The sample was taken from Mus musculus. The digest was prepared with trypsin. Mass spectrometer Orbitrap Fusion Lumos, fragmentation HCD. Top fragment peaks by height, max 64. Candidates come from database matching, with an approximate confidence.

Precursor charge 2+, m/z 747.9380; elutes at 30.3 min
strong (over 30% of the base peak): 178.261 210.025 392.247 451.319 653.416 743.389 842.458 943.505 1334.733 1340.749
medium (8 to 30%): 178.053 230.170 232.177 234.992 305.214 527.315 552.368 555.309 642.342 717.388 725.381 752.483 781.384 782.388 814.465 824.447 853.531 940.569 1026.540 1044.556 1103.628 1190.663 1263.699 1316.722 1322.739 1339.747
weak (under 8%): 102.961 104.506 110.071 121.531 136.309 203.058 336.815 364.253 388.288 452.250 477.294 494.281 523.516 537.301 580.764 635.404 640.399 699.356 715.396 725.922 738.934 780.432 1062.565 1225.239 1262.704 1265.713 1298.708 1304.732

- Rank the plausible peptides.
  [TMTpro]-SYSTVTTK[TMTpro]
Assignment confidence: 99%

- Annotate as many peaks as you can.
  305.214 cleaved tag; 364.253 a1+; 392.247 b1+; 451.319 y1+; 527.315 a2+; 537.301 b2-H2O+; 552.368 y2+; 555.309 b2+; 635.404 y3-H2O+; 642.342 b3+; 653.416 y3+; 715.396 a4+; 725.381 b4-H2O+; 738.934 p-H2O++; 743.389 b4+; 752.483 y4+; 814.465 a5+; 824.447 b5-H2O+; 842.458 b5+; 853.531 y5+; 940.569 y6+; 943.505 b6+; 1026.540 b7-H2O+; 1044.556 b7+; 1103.628 y7+

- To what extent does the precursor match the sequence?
  Computed m/z 747.9366, giving +1.9 ppm error.

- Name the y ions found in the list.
  y1, y2, y3, y4, y5, y6 and y7.